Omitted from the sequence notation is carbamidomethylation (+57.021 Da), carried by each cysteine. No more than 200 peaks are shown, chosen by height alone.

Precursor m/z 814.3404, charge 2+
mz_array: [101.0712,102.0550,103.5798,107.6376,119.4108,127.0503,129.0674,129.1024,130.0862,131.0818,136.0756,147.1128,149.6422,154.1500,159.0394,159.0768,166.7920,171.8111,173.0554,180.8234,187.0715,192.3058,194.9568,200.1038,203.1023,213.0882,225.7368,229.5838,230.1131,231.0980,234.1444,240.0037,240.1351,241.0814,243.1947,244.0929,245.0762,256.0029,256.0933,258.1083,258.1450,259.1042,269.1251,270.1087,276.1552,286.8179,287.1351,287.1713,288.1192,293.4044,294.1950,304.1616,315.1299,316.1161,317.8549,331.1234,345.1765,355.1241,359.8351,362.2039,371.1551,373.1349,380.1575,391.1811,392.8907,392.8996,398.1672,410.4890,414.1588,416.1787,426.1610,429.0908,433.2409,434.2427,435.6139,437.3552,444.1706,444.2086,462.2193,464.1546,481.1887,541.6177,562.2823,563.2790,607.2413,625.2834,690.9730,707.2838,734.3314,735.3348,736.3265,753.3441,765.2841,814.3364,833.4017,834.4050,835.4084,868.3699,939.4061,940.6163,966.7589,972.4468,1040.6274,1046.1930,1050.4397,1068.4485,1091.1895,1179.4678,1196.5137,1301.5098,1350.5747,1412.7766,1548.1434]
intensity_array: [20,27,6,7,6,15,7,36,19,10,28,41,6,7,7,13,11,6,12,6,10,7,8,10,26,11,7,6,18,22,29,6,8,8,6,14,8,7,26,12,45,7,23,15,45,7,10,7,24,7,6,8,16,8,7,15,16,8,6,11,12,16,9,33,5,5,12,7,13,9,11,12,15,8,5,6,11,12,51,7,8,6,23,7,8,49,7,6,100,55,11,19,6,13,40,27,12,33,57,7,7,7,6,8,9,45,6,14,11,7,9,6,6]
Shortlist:
1. [Carbamyl]-TEGTQEADQYADEK (high)
Modified residues: carbamylation on the N-terminus
Molecular formula: C65H98N18O31
Monoisotopic mass: 1626.6645 Da
Precursor error: +1.0 ppm
Source protein: A-kinase anchor protein 12 (AKAP12, Q02952)
Order not fixed by the main ion series: T1-G3
Marked peaks: 939.4061: y8, 462.2193: y4, 625.2834: y5, 258.1450: y2-H2O, 1068.4485: y9, 276.1552: y2, 147.1128: y1, 129.1024: y1-H2O, 391.1811: y3, 868.3699: y7, 136.0756: imm(Y), 102.0550: imm(E), 256.0933: b2-H2O, 288.1192: internal EGT, 269.1251: internal GTQ-H2O, 101.0712: imm(Q), 130.0862: y1-NH3, 753.3441: y6, 315.1299: internal ADQ, 270.1087: internal EGT-H2O, 331.1234: b3, 814.3364: precursor²⁺, 414.1588: b4-H2O, 444.2086: y4-H2O, 444.1706: internal QEAD, 1196.5137: y10, 287.1351: internal GTQ, 416.1787: internal EGTQ, 1050.4397: y9-H2O, 316.1161: internal EAD

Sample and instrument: The sample originates from Homo sapiens. Recorded for this sample: clinical group: histologically normal; time: adult; material: adrenal gland; extract: basic reversed-phase peptide fractionation; method: basic reversed-phase fractionation, LTQ Orbitrap Velos; fraction: 19. Proteins were digested with trypsin. Fragmentation by HCD.